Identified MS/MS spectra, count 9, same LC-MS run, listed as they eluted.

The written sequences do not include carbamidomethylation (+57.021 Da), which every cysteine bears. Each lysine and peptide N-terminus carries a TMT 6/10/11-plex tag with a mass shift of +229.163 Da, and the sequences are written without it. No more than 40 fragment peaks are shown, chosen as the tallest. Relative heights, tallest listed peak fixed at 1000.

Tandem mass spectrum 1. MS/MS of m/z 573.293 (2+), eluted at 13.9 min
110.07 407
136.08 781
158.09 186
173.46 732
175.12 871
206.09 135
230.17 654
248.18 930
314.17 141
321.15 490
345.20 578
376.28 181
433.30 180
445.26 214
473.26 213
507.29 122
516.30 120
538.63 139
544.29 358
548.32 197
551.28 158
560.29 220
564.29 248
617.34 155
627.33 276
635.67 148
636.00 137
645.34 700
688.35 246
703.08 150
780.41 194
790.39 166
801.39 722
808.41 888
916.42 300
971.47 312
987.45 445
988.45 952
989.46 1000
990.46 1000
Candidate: DQATYYR
How sure: almost certain
Next best: none in contention
Marked peaks:
  175.12 y1 +R
  801.39 y6
  345.20 b1 +D
  473.26 b2 +Q
  544.29 b3 +A
  645.34 b4 +T
  808.41 b5 +Y
  971.47 b6 +Y
  158.09 y1-NH3
  321.15 y2-NH3
  627.33 b4-H2O
  790.39 b5-H2O
  445.26 a2
  516.30 a3
  617.34 a4
  780.41 a5
  564.29 parent-H2O^2
  136.08 Y immonium
  230.17 tag ion

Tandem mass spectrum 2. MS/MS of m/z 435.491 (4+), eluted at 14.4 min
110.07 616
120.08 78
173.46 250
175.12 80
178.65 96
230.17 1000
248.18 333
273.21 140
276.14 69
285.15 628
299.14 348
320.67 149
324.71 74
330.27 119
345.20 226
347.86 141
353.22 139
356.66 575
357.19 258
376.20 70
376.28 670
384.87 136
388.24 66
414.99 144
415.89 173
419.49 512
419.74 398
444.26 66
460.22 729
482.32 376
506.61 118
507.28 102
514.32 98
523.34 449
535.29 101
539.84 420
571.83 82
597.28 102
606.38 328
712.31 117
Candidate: DDHDKM[+15.9949]FK
How sure: almost certain
Next best: none in contention
Marked peaks:
  376.28 y1 +K
  523.34 y2 +F
  514.32 y4^2 +KM[+15.9949]
  571.83 y5^2 +D
  345.20 b1 +D
  460.22 b2 +D
  597.28 b3 +H
  299.14 b3^2
  712.31 b4 +D
  356.66 b4^2
  535.29 b5^2 +K
  357.19 b5^3
  606.38 y3-CH4SO
  482.32 y4-CH4SO^2
  539.84 y5-CH4SO^2
  419.49 parent-CH4SO^4
  110.07 H immonium
  120.08 F immonium
  230.17 tag ion
  419.74 parent-CH4SO^4 isotope

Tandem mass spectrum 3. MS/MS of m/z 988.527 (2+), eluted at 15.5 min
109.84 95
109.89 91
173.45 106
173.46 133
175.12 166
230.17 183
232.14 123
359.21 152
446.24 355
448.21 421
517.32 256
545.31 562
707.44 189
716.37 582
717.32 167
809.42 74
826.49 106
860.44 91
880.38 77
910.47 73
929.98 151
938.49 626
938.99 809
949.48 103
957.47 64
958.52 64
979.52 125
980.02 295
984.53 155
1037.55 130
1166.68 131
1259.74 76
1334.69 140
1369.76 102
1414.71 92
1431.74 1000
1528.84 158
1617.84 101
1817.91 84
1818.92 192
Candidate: ESVPPKYPGDSEGR
How sure: almost certain
Next best: none in contention
Marked peaks:
  175.12 y1 +R
  232.14 y2 +G
  448.21 y4 +SE
  717.32 y7 +PGD
  880.38 y8 +Y
  1334.69 y10 +PK
  1431.74 y11 +P
  716.37 y11^2
  1617.84 y13 +SV
  809.42 y13^2
  359.21 b1 +E
  446.24 b2 +S
  545.31 b3 +V
  1259.74 b7
  1528.84 b10 +PGD
  1414.71 y11-NH3
  517.32 a3
  979.52 parent-H2O^2
  980.02 parent-NH3^2
  230.17 tag ion

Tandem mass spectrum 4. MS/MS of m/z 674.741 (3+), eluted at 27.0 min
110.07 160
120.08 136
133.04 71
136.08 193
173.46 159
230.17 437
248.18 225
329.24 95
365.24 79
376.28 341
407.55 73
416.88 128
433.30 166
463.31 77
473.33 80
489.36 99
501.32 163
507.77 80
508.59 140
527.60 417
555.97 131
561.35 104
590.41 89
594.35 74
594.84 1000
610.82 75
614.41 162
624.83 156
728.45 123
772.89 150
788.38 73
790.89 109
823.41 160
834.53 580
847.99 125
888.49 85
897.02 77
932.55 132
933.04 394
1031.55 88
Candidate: VLCNKDPFTLK
How sure: almost certain
Next best: none in contention
Marked peaks:
  376.28 y1 +K
  489.36 y2 +L
  590.41 y3 +T
  834.53 y5 +PF
  329.24 b1 +V
  594.84 b6^2
  120.08 F immonium
  133.04 C(cam) immonium
  230.17 tag ion

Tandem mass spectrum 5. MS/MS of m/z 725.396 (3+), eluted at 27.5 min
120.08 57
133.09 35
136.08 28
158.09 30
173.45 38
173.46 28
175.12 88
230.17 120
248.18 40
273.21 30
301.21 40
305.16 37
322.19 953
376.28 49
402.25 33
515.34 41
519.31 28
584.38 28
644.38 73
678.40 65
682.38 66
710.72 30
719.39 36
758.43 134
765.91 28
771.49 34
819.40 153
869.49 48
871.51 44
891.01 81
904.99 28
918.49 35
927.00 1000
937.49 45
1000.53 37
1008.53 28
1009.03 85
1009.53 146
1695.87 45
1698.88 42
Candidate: ATLENITNLRPVGEDFR
How sure: almost certain
Next best: none in contention
Marked peaks:
  175.12 y1 +R
  322.19 y2 +F
  819.40 y7
  765.91 y13^2
  937.49 y16^2 +TLE
  301.21 b1 +A
  402.25 b2 +T
  515.34 b3 +L
  644.38 b4 +E
  758.43 b5 +N
  871.51 b6 +I
  678.40 b10^2
  869.49 b14^2
  927.00 b15^2 +D
  1000.53 b16^2 +F
  158.09 y1-NH3
  305.16 y2-NH3
  918.49 b15-NH3^2
  273.21 a1
  719.39 parent-H2O^3
  120.08 F immonium
  230.17 tag ion

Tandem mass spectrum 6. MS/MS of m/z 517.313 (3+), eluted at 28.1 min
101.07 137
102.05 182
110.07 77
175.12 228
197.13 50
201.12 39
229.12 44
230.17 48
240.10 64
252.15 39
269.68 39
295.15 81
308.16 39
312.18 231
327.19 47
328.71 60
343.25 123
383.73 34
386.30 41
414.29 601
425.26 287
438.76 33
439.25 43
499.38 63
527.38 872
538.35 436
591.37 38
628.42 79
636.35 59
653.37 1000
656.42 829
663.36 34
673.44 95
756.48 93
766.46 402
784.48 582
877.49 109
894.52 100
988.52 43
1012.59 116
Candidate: LALEQIDLIHR
How sure: almost certain
Next best: none in contention
Marked peaks:
  175.12 y1 +R
  312.18 y2 +H
  425.26 y3 +I
  538.35 y4 +L
  269.68 y4^2
  653.37 y5 +D
  327.19 y5^2
  766.46 y6 +I
  383.73 y6^2
  894.52 y7 +Q
  343.25 b1 +L
  414.29 b2 +A
  527.38 b3 +L
  656.42 b4 +E
  784.48 b5 +Q
  1012.59 b7 +ID
  295.15 y2-NH3
  636.35 y5-NH3
  877.49 y7-NH3
  438.76 y7-H2O^2
  439.25 y7-NH3^2
  386.30 a2
  499.38 a3
  628.42 a4
  756.48 a5
  201.12 int ID-CO
  229.12 int ID
  101.07 Q immonium
  102.05 E immonium
  110.07 H immonium
  230.17 tag ion

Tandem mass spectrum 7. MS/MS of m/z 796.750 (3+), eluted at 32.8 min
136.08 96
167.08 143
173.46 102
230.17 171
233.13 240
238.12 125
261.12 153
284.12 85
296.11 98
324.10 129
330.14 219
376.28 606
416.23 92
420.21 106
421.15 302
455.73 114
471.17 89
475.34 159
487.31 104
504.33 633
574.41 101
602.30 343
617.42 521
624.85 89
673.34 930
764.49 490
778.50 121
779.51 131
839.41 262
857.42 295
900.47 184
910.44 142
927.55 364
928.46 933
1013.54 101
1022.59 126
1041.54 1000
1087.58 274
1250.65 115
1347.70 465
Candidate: ADGEAPSALPYCYFLQK
How sure: almost certain
Next best: none in contention
Marked peaks:
  376.28 y1 +K
  504.33 y2 +Q
  617.42 y3 +L
  764.49 y4 +F
  927.55 y5 +Y
  1087.58 y6 +C
  1250.65 y7 +Y
  1347.70 y8 +P
  416.23 b2 +AD
  602.30 b4 +GE
  673.34 b5 +A
  857.42 b7 +PS
  928.46 b8 +A
  1041.54 b9 +L
  487.31 y2-NH3
  839.41 b7-H2O
  910.44 b8-H2O
  900.47 a8
  1013.54 a9
  233.13 int PY-CO
  261.12 int PY
  296.11 int YC-CO
  324.10 int YC
  421.15 int PYC
  471.17 int CYF
  136.08 Y immonium
  230.17 tag ion

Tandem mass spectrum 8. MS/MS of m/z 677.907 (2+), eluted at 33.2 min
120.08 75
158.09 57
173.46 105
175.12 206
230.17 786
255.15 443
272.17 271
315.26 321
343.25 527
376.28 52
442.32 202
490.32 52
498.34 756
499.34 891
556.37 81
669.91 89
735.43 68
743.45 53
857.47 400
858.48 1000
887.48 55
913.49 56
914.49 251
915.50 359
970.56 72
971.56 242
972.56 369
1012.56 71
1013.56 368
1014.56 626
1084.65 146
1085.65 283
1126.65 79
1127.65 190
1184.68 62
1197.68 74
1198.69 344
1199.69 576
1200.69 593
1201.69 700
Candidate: IVGGWDLLPR
How sure: almost certain
Next best: none in contention
Marked peaks:
  175.12 y1 +R
  272.17 y2 +P
  498.34 y4 +LL
  913.49 y8
  1012.56 y9 +V
  343.25 b1 +I
  442.32 b2 +V
  499.34 b3 +G
  556.37 b4 +G
  857.47 b6 +WD
  970.56 b7 +L
  158.09 y1-NH3
  255.15 y2-NH3
  315.26 a1
  230.17 tag ion

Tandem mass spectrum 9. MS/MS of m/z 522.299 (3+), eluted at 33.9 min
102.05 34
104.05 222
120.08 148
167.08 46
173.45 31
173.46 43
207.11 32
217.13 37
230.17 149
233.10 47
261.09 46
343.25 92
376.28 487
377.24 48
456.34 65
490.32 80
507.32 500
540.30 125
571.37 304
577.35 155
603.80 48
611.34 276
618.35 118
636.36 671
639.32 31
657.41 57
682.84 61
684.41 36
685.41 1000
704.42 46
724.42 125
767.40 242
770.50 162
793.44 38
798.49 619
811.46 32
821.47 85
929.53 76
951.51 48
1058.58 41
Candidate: ILDNLMEMK
How sure: almost certain
Next best: none in contention
Marked peaks:
  376.28 y1 +K
  507.32 y2 +M
  636.36 y3 +E
  767.40 y4 +M
  343.25 b1 +I
  456.34 b2 +L
  571.37 b3 +D
  685.41 b4 +N
  798.49 b5 +L
  929.53 b6 +M
  1058.58 b7 +E
  618.35 y3-H2O
  657.41 a4
  770.50 a5
  233.10 int ME-CO
  261.09 int ME
  102.05 E immonium
  104.05 M immonium
  230.17 tag ion

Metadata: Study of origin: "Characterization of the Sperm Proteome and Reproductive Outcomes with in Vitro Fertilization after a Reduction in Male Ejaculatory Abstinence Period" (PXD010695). Organism(s): Homo sapiens. Sample details: material: sperm from semen; clinical group: normal. Enzyme used for proteolysis: trypsin. Spectra from Orbitrap Fusion, fragmentation method HCD.